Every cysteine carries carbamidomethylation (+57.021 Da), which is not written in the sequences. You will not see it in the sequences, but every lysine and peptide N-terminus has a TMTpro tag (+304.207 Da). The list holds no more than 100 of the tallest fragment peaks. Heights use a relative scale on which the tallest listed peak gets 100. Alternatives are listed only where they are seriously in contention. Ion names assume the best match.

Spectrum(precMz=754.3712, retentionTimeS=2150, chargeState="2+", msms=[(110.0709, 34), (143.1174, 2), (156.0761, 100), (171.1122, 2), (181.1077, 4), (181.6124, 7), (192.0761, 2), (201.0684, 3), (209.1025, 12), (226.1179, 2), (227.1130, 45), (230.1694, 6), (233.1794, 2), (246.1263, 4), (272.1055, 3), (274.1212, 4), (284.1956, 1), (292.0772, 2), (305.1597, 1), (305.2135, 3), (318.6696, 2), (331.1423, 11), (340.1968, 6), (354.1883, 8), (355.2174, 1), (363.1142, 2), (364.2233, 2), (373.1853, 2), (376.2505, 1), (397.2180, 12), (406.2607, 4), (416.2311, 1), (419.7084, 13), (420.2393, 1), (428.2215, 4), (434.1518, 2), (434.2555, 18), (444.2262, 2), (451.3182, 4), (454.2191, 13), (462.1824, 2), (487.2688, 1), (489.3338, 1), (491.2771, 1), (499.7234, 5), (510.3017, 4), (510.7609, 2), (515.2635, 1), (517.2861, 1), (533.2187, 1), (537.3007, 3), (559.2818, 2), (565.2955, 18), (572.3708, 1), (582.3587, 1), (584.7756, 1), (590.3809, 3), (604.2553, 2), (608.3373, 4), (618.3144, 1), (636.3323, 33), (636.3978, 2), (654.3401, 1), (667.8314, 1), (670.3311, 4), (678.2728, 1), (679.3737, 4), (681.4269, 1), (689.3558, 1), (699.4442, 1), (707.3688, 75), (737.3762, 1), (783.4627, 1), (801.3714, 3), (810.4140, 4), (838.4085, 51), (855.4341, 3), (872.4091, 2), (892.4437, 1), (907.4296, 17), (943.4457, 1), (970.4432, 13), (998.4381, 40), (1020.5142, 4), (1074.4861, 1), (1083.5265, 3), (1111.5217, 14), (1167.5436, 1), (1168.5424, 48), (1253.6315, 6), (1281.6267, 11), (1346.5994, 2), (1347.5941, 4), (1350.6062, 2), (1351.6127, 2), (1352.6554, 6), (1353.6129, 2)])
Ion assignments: 156.0761 -> y1 | 707.3688 -> b4 | 838.4085 -> b5 | 1168.5424 -> b8 | 227.1130 -> y2 | 998.4381 -> b6 | 110.0709 -> immonium H | 636.3323 -> b3 | 434.2555 -> b1 | 565.2955 -> b2 | 1111.5217 -> b7 | 970.4432 -> a6 | 209.1025 -> y2-H2O | 397.2180 -> y4 | 1281.6267 -> b9 | 331.1423 -> int CLG | 1253.6315 -> a9 | 340.1968 -> y3 | 1352.6554 -> b10 | 679.3737 -> a4 | 510.3017 -> y5 | 810.4140 -> a5 | 246.1263 -> int CL-CO | 274.1212 -> int CL | 670.3311 -> y6 | 406.2607 -> a1 | 608.3373 -> a3 | 305.2135 -> cleaved tag | 1083.5265 -> a7 | 537.3007 -> a2 | 801.3714 -> y7 | 444.2262 -> int CLGL | 292.0772 -> int MC | 363.1142 -> int AMC | 171.1122 -> int LG | 872.4091 -> y8 | 434.1518 -> int AAMC | 462.1824 -> int MCLG | 143.1174 -> int LG-CO | 1074.4861 -> y10 | 943.4457 -> y9 | 689.3558 -> b4-H2O | 284.1956 -> int LGL
ID: EMAAMCLGLAH
ID confidence: confident
Elemental formula: C57[13C]7H107N15[15N]2O18S3
Precursor error: -2.6 ppm
Matched intensity: 80%
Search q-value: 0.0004
Source protein: Nucleolar protein 58 (NOP58, Q9Y2X3)
Species: Homo sapiens
Residues the ladder does not order: none

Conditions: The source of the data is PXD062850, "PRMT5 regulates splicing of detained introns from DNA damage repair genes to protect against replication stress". The sample derives from Homo sapiens. Experimental condition: material: Merkel cell carcinoma cells. The enzyme used for digestion was trypsin. Which instrument and fragmentation? Orbitrap Eclipse and HCD.